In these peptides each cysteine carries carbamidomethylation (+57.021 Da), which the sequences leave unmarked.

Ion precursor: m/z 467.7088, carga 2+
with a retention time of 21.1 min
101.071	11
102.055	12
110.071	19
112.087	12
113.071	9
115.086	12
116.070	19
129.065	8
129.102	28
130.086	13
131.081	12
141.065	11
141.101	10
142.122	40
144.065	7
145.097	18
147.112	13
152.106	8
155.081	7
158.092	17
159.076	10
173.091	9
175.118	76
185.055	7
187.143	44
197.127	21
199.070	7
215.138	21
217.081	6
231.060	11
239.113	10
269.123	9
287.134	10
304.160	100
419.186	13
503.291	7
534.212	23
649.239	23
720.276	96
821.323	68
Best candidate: ITADDDER (almost certain, 99%)
Modified residues: none
Molecular formula: C36H59N11O18
Calculated monoisotopic mass: 933.4040 Da
Explained intensity: 68%
Cleavages seen: 7 of 7
Precursor neutral mass: 933.403 Da
Order not shown by the fragments: none
Annotated peaks: 175.12 is y1 +R | 304.16 is y2 +E | 419.19 is y3 +D | 534.21 is y4 +D | 649.24 is y5 +D | 720.28 is y6 +A | 821.32 is y7 +T | 215.14 is b2 +IT | 158.09 is y1-NH3 | 287.13 is y2-NH3 | 197.13 is b2-H2O | 187.14 is a2 | 145.10 is int TA-CO | 155.08 is int TA-H2O | 173.09 is int TA | 231.06 is int DD | 102.06 is imm E | 112.09 is imm R-NH3

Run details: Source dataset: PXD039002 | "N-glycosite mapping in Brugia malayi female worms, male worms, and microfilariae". Sample species: Brugia malayi. Sample conditions: material: microfilariae; time: microfilariae; treatment: PNGase F deglycosylation in 18O water; extract: total tryptic peptides (no enrichment). Cleavage enzyme: trypsin. Which instrument and fragmentation? Q Exactive and HCD.